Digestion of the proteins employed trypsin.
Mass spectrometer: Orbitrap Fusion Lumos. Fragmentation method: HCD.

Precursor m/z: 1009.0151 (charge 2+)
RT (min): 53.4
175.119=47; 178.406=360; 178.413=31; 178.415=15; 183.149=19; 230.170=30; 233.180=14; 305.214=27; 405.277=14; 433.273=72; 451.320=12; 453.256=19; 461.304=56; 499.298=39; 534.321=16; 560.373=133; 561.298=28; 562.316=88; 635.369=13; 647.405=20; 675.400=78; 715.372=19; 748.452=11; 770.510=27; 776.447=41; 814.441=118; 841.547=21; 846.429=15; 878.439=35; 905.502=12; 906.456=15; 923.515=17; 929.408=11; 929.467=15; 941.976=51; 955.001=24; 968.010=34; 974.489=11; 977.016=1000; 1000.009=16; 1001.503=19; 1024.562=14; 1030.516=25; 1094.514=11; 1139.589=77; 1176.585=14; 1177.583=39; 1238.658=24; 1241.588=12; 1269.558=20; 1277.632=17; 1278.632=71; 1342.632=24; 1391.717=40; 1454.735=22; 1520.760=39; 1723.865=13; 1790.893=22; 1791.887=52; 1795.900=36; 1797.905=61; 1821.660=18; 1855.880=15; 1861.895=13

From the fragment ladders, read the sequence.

Converting the precursor at m/z 1009.0151 (2+) to neutral mass gives 2016.016 Da.

Starting from water plus a proton (19.018), the y series reads from the C-terminus:
y1 175.119: +156.101 = R
y(n) 878.439: +703.320 = an unassigned stretch
y(n) 1094.514: +216.075 = tentatively D + T, or E + S, order unknown
y(n) 1241.588: +147.074 = F
y(n) 1342.632: +101.044 = T
From the end of the y ladder to the whole peptide (MH+): 674.39 = an unassigned stretch

b series (read from the N-terminus; start 1.007, a proton):
b1 433.273: +432.266 = Q with the terminal +304.21
b2 562.316: +129.043 = E
b3 675.400: +113.084 = L/I
b4 776.447: +101.047 = T
b5 923.515: +147.068 = F
b6 1024.562: +101.047 = T
b7 1139.589: +115.027 = D
b8 1238.658: +99.069 = V
b10 1454.735: +216.077 = tentatively D + T, or E + S, order unknown

Across the two ladders, b 1454.735 to the complement of y 175.119: 388.18 = an unassigned stretch

Combined: (tmtpro)-QELTFTDV[gap 216.077][gap 388.18]R. These steps give only the mass of each gap. L is written for L/I.

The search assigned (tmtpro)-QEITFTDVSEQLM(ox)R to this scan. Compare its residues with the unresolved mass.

216.077 = SE (calculated 216.075)
388.18 = QLM(ox) (calculated 388.178)
Calculated mass 2016.016 Da; observed 2016.016 Da.

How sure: very strong
Fragment assignments: 977.016: parent-64^2, 814.441: y7-64, 562.316: b2, 675.400: b3, 1139.589: b7, 433.273: b1, 1278.632: y11-64, 175.119: y1, 776.447: b4, 1391.717: y12-64, 499.298: y4-64, 1520.760: y13-64, 1177.583: y10-64, 878.439: y7, 305.214: tag ion, 1030.516: y9-64, 1342.632: y11, 1238.658: b8, 1454.735: b10, 647.405: a3, 715.372: y6-64, 923.515: b5, 1000.009: parent-18^2, 534.321: a2, 929.467: y8-64, 405.277: a1, 1024.562: b6, 905.502: b5-18, 1241.588: y10, 1094.514: y9, 748.452: a4